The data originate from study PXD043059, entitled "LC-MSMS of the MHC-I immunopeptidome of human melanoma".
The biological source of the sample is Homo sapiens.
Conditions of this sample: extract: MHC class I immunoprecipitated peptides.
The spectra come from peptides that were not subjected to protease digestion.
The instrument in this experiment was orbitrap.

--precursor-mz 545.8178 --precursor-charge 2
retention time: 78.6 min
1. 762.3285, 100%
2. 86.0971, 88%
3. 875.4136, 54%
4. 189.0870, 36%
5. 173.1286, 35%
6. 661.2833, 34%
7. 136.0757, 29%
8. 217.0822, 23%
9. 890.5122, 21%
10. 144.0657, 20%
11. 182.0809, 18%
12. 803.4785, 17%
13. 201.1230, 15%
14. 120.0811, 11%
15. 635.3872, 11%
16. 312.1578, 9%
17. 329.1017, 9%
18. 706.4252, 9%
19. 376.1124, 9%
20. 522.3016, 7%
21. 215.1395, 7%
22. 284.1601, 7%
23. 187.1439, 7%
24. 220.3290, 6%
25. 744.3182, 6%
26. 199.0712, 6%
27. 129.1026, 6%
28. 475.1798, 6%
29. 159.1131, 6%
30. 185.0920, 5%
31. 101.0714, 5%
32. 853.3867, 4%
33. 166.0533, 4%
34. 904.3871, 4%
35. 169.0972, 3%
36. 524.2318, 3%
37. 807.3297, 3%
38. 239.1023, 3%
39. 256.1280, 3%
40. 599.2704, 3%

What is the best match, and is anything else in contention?
TVSPALISRF
Probability correct: 99%

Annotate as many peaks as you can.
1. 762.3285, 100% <n/a>
2. 86.0971, 88% <immonium L/I>
3. 875.4136, 54% <n/a>
4. 189.0870, 36% <n/a>
5. 173.1286, 35% <a(2)>
6. 661.2833, 34% <n/a>
7. 136.0757, 29% <n/a>
8. 217.0822, 23% <n/a>
9. 890.5122, 21% <y(8)>
10. 144.0657, 20% <n/a>
11. 182.0809, 18% <n/a>
12. 803.4785, 17% <y(7)>
13. 201.1230, 15% <b(2)>
14. 120.0811, 11% <immonium F>
15. 635.3872, 11% <y(5)>
16. 312.1578, 9% <n/a>
17. 329.1017, 9% <n/a>
18. 706.4252, 9% <y(6)>
19. 376.1124, 9% <n/a>
20. 522.3016, 7% <y(4)>
21. 215.1395, 7% <n/a>
22. 284.1601, 7% <int(VSP)>
23. 187.1439, 7% <n/a>
24. 220.3290, 6% <n/a>
25. 744.3182, 6% <n/a>
26. 199.0712, 6% <n/a>
27. 129.1026, 6% <n/a>
28. 475.1798, 6% <n/a>
29. 159.1131, 6% <n/a>
30. 185.0920, 5% <n/a>
31. 101.0714, 5% <n/a>
32. 853.3867, 4% <n/a>
33. 166.0533, 4% <n/a>
34. 904.3871, 4% <n/a>
35. 169.0972, 3% <n/a>
36. 524.2318, 3% <n/a>
37. 807.3297, 3% <n/a>
38. 239.1023, 3% <n/a>
39. 256.1280, 3% <int(SPA)>
40. 599.2704, 3% <n/a>

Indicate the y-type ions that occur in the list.
y4, y5, y6, y7 and y8.